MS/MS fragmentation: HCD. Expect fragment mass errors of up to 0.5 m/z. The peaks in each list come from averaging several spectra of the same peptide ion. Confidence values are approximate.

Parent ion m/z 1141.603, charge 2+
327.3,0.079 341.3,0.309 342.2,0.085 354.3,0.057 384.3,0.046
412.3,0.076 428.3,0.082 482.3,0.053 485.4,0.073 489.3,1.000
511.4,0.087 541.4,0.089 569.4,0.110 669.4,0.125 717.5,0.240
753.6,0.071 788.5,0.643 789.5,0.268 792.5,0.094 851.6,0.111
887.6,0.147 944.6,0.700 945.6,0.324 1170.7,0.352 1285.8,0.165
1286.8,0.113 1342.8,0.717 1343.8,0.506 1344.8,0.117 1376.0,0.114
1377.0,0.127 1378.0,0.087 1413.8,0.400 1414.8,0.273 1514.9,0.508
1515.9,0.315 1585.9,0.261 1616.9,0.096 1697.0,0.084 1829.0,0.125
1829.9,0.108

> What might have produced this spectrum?
1. VAAVLDQATAGDLLGVALDGAGER | 99%

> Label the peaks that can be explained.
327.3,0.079 [?] 341.3,0.309 [b(4)] 342.2,0.085 [?] 354.3,0.057 [?] 384.3,0.046 [?]
412.3,0.076 [?] 428.3,0.082 [?] 482.3,0.053 [?] 485.4,0.073 [?] 489.3,1.000 [y(5)]
511.4,0.087 [?] 541.4,0.089 [a(6)] 569.4,0.110 [b(6)] 669.4,0.125 [a(7)] 717.5,0.240 [y(7)]
753.6,0.071 [?] 788.5,0.643 [y(8)] 789.5,0.268 [y(8) isotope] 792.5,0.094 [?] 851.6,0.111 [b(9)-H2O]
887.6,0.147 [y(9)] 944.6,0.700 [y(10)] 945.6,0.324 [y(10) isotope] 1170.7,0.352 [y(12)] 1285.8,0.165 [y(13)]
1286.8,0.113 [y(13) isotope] 1342.8,0.717 [y(14)] 1343.8,0.506 [y(14) isotope] 1344.8,0.117 [?] 1376.0,0.114 [?]
1377.0,0.127 [?] 1378.0,0.087 [?] 1413.8,0.400 [y(15)] 1414.8,0.273 [y(15) isotope] 1514.9,0.508 [y(16)]
1515.9,0.315 [y(16) isotope] 1585.9,0.261 [y(17)] 1616.9,0.096 [?] 1697.0,0.084 [y(18)-NH3] 1829.0,0.125 [y(19)]
1829.9,0.108 [y(19) isotope]

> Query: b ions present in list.
b4 and b6.

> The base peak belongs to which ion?
The signal at m/z 489.3 corresponds to y(5), namely the last 5 residues (GAGER), charge 1+.

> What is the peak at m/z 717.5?
m/z 717.5 is due to y(7), that is, the last 7 residues (LDGAGER), charge 1+.

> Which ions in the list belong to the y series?
y5, y7, y8, y9, y10, y12, y13, y14, y15, y16, y17 and y19.